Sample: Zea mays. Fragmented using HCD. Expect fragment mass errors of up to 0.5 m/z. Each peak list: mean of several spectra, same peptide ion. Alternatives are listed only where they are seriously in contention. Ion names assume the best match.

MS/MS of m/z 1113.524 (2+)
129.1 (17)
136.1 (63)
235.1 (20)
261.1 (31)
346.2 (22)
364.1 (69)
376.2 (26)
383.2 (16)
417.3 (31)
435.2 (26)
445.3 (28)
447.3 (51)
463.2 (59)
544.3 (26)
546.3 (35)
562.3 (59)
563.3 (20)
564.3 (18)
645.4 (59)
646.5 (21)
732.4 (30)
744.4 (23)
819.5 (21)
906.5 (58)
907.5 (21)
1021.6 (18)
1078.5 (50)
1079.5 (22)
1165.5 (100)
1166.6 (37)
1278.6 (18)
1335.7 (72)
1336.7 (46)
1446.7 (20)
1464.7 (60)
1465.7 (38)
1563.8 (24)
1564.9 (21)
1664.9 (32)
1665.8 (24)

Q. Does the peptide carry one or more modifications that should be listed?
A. No modification to report.

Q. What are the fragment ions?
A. 1165.5 y13; 1335.7 y15; 364.1 b3; 136.1 imm. Y; 1464.7 y16; 562.3 y6 or b5; 645.4 b6-18; 463.2 b4; 906.5 y10; 447.3 y5; 1078.5 y12; 1336.7 y15 M+1; 1465.7 y16 M+1; 1166.6 y13 M+1; 1664.9 y18 or b17; 261.1 y3; 732.4 y8; 445.3 b4-18; 435.2 a4; 544.3 b5-18 or y6-18; 376.2 y4; 1563.8 y17; 744.4 b7-18; 346.2 b3-18; 1079.5 y12 M+1; 819.5 y9; 646.5 b6-18 M+1; 1564.9 y17 M+1; 907.5 y10 M+1; 1446.7 y16-18; 1278.6 y14; 1021.6 y11; 129.1 y1-18

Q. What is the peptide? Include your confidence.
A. EAYVVTVEGLSGDSSGLDADGGK [99%]

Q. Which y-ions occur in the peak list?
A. y3, y4, y5, y8, y9, y10, y11, y12, y13, y14, y15, y16 and y17.